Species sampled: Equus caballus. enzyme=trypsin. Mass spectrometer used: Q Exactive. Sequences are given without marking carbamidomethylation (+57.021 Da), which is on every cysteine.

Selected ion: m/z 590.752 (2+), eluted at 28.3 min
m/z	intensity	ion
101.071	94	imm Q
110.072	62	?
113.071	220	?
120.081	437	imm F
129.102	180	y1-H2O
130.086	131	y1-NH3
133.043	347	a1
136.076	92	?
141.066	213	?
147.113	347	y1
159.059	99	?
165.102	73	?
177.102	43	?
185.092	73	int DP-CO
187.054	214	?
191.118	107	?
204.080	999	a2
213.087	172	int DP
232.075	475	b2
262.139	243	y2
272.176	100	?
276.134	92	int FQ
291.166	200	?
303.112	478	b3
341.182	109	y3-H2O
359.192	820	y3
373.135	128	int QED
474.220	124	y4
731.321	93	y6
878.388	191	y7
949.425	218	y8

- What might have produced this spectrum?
  CAAFQEDPDK (confidence 0.99)

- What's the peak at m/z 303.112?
  What appears at m/z 303.112 is b3, namely the first 3 residues (CAA), charge 1+.

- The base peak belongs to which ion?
  Identity of m/z 204.080: a2 - the first 2 residues (CA), charge 1+, minus CO.

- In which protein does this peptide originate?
  Albumin (ALB, P35747), residues 147 to 156 (shared; other genes: 1).